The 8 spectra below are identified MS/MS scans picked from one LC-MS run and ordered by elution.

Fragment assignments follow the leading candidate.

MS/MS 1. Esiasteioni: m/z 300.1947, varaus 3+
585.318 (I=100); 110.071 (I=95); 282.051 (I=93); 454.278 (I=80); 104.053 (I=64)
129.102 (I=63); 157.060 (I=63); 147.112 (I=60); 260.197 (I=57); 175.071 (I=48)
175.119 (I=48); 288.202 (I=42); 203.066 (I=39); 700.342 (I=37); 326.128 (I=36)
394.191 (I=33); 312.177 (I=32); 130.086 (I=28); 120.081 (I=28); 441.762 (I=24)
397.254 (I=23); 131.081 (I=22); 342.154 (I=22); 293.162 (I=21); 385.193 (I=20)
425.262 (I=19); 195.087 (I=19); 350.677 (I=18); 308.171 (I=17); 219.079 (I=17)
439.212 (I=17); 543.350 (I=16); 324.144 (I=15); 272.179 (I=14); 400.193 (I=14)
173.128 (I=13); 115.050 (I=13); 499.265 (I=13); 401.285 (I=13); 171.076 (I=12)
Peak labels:
147.112,y1+ +K
260.197,y2+ +I
543.350,y5+ +PSV
272.179,y5++
129.102,y1-H2O+
130.086,y1-NH3+
Call: NIKPSVIK (90%)
Chemical formula: C41H75N11O11; Precursor error: -2.8 ppm; Cleavages seen: 3 of 7; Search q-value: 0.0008; Measured neutral mass: 897.562 Da
Another precursor seems to contribute: ISDMGHLK [z=3] - y3+ 397.254, y4+ 454.278, y5+ 585.318, y6+ 700.342

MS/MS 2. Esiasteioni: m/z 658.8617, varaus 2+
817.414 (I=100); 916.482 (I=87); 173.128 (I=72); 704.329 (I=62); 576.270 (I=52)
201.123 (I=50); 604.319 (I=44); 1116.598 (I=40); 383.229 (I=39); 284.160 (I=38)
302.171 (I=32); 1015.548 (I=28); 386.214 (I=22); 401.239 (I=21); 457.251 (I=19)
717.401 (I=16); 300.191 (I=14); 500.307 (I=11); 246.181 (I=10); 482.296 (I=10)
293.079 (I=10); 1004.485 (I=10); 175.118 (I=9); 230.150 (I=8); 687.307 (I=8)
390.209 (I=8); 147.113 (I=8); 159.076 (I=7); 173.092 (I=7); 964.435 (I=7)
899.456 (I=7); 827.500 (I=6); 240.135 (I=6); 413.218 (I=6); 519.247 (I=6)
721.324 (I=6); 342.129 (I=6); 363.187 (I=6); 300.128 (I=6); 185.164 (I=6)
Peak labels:
175.118,y1+ +R
390.209,y3+ +NT
519.247,y4+ +E
576.270,y5+ +G
704.329,y6+ +Q
817.414,y7+ +L
916.482,y8+ +V
1015.548,y9+ +V
1116.598,y10+ +T
201.123,b2+ +SI
302.171,b3+ +T
401.239,b4+ +V
500.307,b5+ +V
687.307,y6-NH3+
899.456,y8-NH3+
284.160,b3-H2O+
383.229,b4-H2O+
482.296,b5-H2O+
173.128,a2+
300.191,internal TVV
Call: SITVVLQGENTR (99%)
Chemical formula: C55H97N17O20; Precursor error: -0.6 ppm; Cleavages seen: 9 of 11; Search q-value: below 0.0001; Protein: DNA replication licensing factor MCM7 (Mcm7, A0A8C2MVH8); Protein positions: 252-263; Protein's organism: Cricetulus griseus; Measured neutral mass: 1315.709 Da

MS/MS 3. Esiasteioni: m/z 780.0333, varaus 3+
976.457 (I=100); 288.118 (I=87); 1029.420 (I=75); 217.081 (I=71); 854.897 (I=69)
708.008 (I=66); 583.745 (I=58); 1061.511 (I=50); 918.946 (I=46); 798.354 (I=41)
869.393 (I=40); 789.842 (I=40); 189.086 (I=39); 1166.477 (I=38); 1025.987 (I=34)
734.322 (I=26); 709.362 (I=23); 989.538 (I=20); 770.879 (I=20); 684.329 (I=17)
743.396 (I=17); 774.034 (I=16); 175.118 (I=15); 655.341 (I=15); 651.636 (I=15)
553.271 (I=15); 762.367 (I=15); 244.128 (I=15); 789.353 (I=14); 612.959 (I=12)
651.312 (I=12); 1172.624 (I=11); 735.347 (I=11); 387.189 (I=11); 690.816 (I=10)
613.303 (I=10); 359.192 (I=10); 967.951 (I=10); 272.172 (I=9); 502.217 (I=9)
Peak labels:
175.118,y1+ +R
553.271,y4+ +TNY
709.362,y6+ +GV
869.393,y7+ +C[Carbamidomethyl]
1029.420,y8+ +C[Carbamidomethyl]
1166.477,y9+ +H
583.745,y9++
690.816,y11++ +TL
734.322,y12++ +S
798.354,y13++ +Q
854.897,y14++ +I
918.946,y15++ +K
976.457,y16++ +D
1025.987,y17++ +V
684.329,y17+++
1061.511,y18++ +A
708.008,y18+++
217.081,b2+ +SE
288.118,b3+ +A
387.189,b4+ +V
502.217,b5+ +D
743.396,b7+ +KI
1172.624,b11+
655.341,b12++ +H
735.347,b13++ +C[Carbamidomethyl]
789.353,y13-H2O++
789.842,y13-NH3++
967.951,y16-NH3++
189.086,a2+
359.192,a4+
774.034,parent-H2O+++
244.128,internal DK
Call: SEAVDKIQSTLHC[Carbamidomethyl]C[Carbamidomethyl]GVTNYR (99%)
Chemical formula: C96H156N30O34S2; Precursor error: -2.6 ppm; Cleavages seen: 14 of 19; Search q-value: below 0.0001; Protein: Tetraspanin (Tspan6, G3H5Y9); Protein positions: 141-160; Protein's organism: Cricetulus griseus; Measured neutral mass: 2337.078 Da

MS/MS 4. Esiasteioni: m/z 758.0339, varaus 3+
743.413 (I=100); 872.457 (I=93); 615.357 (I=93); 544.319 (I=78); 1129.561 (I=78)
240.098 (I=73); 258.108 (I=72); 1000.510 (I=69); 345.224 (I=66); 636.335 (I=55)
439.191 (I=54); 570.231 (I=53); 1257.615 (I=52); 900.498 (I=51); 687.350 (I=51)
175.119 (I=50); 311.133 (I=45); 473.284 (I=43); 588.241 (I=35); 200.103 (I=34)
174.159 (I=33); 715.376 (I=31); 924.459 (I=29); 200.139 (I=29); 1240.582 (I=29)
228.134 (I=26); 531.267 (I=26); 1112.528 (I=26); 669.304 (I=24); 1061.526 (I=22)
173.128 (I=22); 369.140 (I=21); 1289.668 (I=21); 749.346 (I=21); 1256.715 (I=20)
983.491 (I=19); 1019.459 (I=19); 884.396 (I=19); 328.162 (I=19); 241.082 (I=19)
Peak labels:
175.119,y1+ +R
345.224,y3+ +GL
473.284,y4+ +Q
544.319,y5+ +A
615.357,y6+ +A
743.413,y7+ +Q
872.457,y8+ +E
1000.510,y9+ +Q
1129.561,y10+ +E
1257.615,y11+ +Q
258.108,b2+ +EQ
588.241,b5+ +AQM
983.491,y9-NH3+
1112.528,y10-NH3+
1240.582,y11-NH3+
240.098,b2-H2O+
241.082,b2-NH3+
311.133,b3-H2O+
439.191,b4-H2O+
570.231,b5-H2O+
669.304,b6-H2O+
884.396,b8-H2O+
200.103,internal QA
200.139,internal VQ-CO
228.134,internal VQ
328.162,internal QAQ
Call: EQAQMVQSLQEQEQAAQGLR (99%)
Chemical formula: C92H154N30O35S; Precursor error: -5.1 ppm; Cleavages seen: 12 of 19; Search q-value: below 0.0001; Measured neutral mass: 2271.080 Da

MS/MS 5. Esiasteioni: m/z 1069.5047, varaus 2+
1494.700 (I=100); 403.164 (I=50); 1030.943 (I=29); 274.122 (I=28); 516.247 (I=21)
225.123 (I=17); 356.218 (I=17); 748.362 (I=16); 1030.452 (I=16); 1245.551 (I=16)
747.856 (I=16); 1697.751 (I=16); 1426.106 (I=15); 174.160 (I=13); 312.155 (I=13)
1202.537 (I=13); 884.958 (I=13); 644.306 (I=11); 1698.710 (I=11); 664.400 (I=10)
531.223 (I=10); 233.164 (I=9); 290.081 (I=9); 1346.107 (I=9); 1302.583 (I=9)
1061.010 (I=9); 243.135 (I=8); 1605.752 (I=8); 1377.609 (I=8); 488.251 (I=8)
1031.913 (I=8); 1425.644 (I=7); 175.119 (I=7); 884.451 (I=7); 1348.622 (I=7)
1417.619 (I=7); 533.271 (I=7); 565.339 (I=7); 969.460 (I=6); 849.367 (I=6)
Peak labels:
664.400,y6+
1494.700,y13+
747.856,y13++
274.122,b2+ +LC[Carbamidomethyl]
403.164,b3+ +E
516.247,b4+ +L
644.306,b5+ +Q
488.251,a4+
225.123,internal EL-H2O
243.135,internal EL
290.081,internal C[Carbamidomethyl]E
531.223,internal C[Carbamidomethyl]ELQ
748.362,y13++ isotope
Call: LC[Carbamidomethyl]ELQPGEQC[Carbamidomethyl]C[Carbamidomethyl]VVGTLFK (90%)
Chemical formula: C91H148N24O29S3; Precursor error: -2.7 ppm; Cleavages seen: 5 of 17; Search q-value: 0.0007; Protein: DNA polymerase delta subunit 2 (Pold2, A0A9J7EZU6); Protein positions: 101-118; Protein's organism: Cricetulus griseus; Measured neutral mass: 2136.995 Da

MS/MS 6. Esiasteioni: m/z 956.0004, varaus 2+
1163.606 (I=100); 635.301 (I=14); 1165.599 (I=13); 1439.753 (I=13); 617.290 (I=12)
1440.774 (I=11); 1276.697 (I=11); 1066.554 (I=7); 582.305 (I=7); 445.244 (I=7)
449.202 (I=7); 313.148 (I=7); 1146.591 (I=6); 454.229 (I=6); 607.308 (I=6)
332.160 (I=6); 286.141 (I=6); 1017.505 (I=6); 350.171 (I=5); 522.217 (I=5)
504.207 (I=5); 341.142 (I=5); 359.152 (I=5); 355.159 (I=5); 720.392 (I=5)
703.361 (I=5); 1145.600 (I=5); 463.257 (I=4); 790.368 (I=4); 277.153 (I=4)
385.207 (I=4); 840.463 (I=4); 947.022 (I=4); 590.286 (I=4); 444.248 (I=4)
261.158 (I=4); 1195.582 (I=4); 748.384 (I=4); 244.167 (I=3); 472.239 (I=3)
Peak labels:
840.463,y7+
1066.554,y9+ +PE
1163.606,y10+ +P
582.305,y10++
1276.697,y11+ +L
1439.753,y12+ +Y
286.141,b3+ +IGD
472.239,b5+ +SV
635.301,b6+ +Y
748.384,b7+ +L
1145.600,y10-H2O+
1146.591,y10-NH3+
355.159,b4-H2O+
454.229,b5-H2O+
617.290,b6-H2O+
444.248,a5+
607.308,a6+
720.392,a7+
277.153,internal YL
332.160,internal SVY-H2O
350.171,internal SVY
449.202,internal EAFT
463.257,internal SVYL
Call: IGDSVYLPPEAFTFNLK (90%)
Chemical formula: C91H135N19O26; Precursor error: +1.9 ppm; Cleavages seen: 6 of 16; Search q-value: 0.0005; Measured neutral mass: 1909.986 Da

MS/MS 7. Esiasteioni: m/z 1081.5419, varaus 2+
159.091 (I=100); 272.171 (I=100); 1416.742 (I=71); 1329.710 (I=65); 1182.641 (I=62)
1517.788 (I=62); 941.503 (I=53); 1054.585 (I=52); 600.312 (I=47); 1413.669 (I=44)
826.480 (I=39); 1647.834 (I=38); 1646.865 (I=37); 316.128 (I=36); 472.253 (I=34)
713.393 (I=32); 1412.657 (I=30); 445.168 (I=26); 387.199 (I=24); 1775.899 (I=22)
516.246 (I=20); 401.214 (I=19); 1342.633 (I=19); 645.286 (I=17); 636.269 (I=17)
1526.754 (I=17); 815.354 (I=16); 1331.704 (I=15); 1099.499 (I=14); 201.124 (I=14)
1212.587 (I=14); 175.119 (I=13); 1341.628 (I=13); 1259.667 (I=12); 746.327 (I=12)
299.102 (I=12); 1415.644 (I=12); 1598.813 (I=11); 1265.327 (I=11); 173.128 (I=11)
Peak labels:
175.119,y1+ +R
272.171,y2+ +P
401.214,y3+ +E
472.253,y4+ +A
600.312,y5+ +Q
713.393,y6+ +L
826.480,y7+ +L
941.503,y8+ +D
1054.585,y9+ +L
1182.641,y10+ +Q
1329.710,y11+ +F
1416.742,y12+ +S
1517.788,y13+ +T
1646.865,y14+ +E
1775.899,y15+ +E
201.124,b2+ +SL
387.199,b3+ +W
516.246,b4+ +E
645.286,b5+ +E
746.327,b6+ +T
815.354,b7-H2O+
173.128,a2+
316.128,internal WE
445.168,internal WEE
159.091,imm(W)
Call: SLWEETSFQLDLLQAEPR (99%)
Chemical formula: C97H148N24O32; Precursor error: +0.0 ppm; Cleavages seen: 16 of 17; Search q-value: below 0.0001; Measured neutral mass: 2161.069 Da

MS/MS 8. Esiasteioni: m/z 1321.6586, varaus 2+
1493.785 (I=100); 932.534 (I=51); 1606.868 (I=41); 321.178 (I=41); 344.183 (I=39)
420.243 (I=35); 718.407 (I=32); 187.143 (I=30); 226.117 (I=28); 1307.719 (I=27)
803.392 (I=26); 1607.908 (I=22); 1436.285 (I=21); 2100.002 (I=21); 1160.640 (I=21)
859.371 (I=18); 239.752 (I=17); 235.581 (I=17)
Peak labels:
321.178,y3+ +SSK
420.243,y4+ +V
718.407,y7+ +GQI
932.534,y9+ +TL
1160.640,y11+ +EV
1307.719,y12+ +F
1493.785,y14+ +GE
1606.868,y15+ +L
344.183,b3+ +TIE
187.143,a2+
Call: TIELSDDDFLGEFEVTLGQIVSSK (90%)
Chemical formula: C117H184N26O43; Precursor error: +0.6 ppm; Cleavages seen: 9 of 23; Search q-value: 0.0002; Protein: Copine-3 (Cpne3, G3I9G3); Protein positions: 86-109; Protein's organism: Cricetulus griseus; Measured neutral mass: 2641.303 Da

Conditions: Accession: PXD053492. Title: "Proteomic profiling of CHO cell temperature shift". The sample originates from Cricetulus griseus. Conditions of this sample: strain: CHO-K1 (monoclonal antibody producing); material: cells; medium: SFM-II; treatment: 37 °C (no shift). The digesting enzyme was trypsin. The instrument was Orbitrap Eclipse, and the fragmentation method was HCD.